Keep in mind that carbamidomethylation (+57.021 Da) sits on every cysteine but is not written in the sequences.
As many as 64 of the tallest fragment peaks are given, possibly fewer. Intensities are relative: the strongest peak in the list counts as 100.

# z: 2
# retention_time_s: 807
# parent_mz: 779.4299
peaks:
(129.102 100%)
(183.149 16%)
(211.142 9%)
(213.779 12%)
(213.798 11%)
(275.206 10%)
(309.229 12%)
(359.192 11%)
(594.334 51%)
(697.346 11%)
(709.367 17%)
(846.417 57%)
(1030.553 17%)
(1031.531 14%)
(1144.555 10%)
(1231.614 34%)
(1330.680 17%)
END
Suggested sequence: KVVSNAIHDAYKGR (prob. 0.90)
Explained intensity: 48%
Peak labels:
211.14	b2-NH3
309.23	b3-H2O
594.33	y5
709.37	y6
846.42	y7
1231.61	y11
1330.68	y12

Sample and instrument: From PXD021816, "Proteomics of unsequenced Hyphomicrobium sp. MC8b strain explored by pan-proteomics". Species sampled: Hyphomicrobium sp. MC8b. Enzyme: trypsin. The mass spectrometer was Q Exactive HF.